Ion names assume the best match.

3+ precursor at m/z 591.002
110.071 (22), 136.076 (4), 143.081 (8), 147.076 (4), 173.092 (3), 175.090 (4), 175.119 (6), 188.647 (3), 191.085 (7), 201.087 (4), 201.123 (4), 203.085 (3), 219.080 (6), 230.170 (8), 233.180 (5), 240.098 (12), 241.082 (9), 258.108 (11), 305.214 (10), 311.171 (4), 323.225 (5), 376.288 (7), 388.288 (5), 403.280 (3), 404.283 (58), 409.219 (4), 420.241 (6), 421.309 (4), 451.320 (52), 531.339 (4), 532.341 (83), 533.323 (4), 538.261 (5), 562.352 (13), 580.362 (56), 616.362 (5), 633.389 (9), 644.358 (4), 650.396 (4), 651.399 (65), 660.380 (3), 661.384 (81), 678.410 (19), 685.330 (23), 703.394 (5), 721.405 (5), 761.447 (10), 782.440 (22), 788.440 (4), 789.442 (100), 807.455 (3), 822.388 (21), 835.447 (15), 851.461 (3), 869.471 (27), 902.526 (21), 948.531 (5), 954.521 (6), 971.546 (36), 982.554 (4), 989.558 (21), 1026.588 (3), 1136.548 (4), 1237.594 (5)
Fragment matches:
b4 789.442
b2 532.341
b3 661.384
y3 651.399
b1 404.283
y2 580.362
y1 451.320
b6-H2O 971.546
y5 869.471
y4 782.440
b6 989.558
b5 902.526
y2-H2O 562.352
internal-QE-H2O 240.098
internal-QE 258.108
cleaved tag 305.214
a4 761.447
a3 633.389
internal-SM-CO 191.085
a1 376.288
internal-SM 219.080
b3-NH3 644.358
internal-MA-CO 175.090
internal-AE 201.087
internal-LS 201.123
y6 982.554
internal-MA 203.085
y5-H2O 851.461
internal-AE-CO 173.092
Best candidate: (tmtpro)-VQEQLSMAEK(tmtpro)
Conf.: 99%
Modified residues: a TMTpro tag on the N-terminus and a TMTpro tag on K10 | Monoisotopic mass: 1769.9843 Da | Explained intensity: 75% | Cleavages seen: 9 of 9 | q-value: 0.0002 | Protein: Leucine zipper transcription factor-like protein 1 (Lztfl1, Q562C6) | Position in protein: 250-259 | Protein's organism: Rattus norvegicus | Measured neutral mass: 1769.984 Da
Probable co-eluting peptide: (tmtpro)-DITSNIHFEAYR [z=3] - y1 175.119, y3 409.219, b2 533.323, y4 538.261, y5 685.330, b4 721.405, y6 822.388, b5 835.447, b6 948.531, y9 1136.548, y10 1237.594

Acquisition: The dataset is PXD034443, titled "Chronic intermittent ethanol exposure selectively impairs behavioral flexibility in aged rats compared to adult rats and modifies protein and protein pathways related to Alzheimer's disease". Species: Rattus norvegicus. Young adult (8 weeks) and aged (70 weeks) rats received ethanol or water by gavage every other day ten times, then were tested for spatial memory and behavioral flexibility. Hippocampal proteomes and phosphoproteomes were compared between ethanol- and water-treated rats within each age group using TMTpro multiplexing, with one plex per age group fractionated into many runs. The sample: material: hippocampus; time: aged (70 weeks old at start); tmt mix: ethanol gavage and water gavage rats; fraction: 23. Digestion was done with trypsin. Instrument: Q Exactive HF.